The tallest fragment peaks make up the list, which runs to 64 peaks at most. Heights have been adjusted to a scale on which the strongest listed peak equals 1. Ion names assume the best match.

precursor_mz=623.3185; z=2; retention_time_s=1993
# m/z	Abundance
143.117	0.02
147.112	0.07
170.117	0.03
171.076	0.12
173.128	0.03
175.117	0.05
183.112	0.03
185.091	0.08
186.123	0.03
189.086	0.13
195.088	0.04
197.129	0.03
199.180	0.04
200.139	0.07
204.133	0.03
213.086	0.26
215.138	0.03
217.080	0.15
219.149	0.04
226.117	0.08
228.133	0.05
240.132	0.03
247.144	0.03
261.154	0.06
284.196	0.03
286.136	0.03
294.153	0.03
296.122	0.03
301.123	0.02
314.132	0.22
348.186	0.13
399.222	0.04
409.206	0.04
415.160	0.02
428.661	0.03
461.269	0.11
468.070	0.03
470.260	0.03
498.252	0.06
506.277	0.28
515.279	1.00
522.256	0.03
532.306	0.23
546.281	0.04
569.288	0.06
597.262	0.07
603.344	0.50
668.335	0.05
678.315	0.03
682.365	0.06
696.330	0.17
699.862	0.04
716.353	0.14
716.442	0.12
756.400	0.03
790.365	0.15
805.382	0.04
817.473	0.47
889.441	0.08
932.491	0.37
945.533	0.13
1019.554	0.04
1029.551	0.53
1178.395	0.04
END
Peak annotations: {"147.112": "y1", "185.091": "DP-CO internal", "186.123": "y2-H2O", "189.086": "a2", "197.129": "TL-H2O internal", "204.133": "y2", "213.086": "DP internal", "215.138": "TL internal", "217.080": "b2", "261.154": "y3", "286.136": "a3", "296.122": "b3-H2O", "314.132": "b3", "348.186": "y4", "461.269": "y5", "498.252": "PDTLA internal", "506.277": "y11-H2O^2", "515.279": "y11^2", "532.306": "y6", "569.288": "PDTLAA internal", "603.344": "y7", "817.473": "y9", "932.491": "y10", "1029.551": "y11"}
Best candidate: TDPDTLAALSGGK - 99%
Modifications: none | Chemical formula: C52H88N14O21 | Precursor mass error: -1.9 ppm | Share of listed intensity explained: 69% | Backbone bonds with an ion: 10 of 12 | Order taken from the database: T1-D2, T5-L6

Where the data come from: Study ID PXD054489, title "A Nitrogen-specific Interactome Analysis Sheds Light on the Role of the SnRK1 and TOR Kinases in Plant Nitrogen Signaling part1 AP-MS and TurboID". The sample under study is from Arabidopsis thaliana. The study maps nitrogen-dependent interactomes of the SnRK1 and TOR kinase complexes in Arabidopsis PSB-D cell suspension cultures. Bait fusions were analysed by GSrhino affinity purification or TurboID proximity labeling, in triplicate, under 48 h nitrogen starvation or after 1 mM KNO3 repletion (15 min or 1 h), with wild-type or GFP-TurboID negative controls. Recorded for this sample: strain: PSB-D cell culture; material: cell suspension culture cells. Enzyme used for proteolysis: trypsin. Spectrometer: Q Exactive.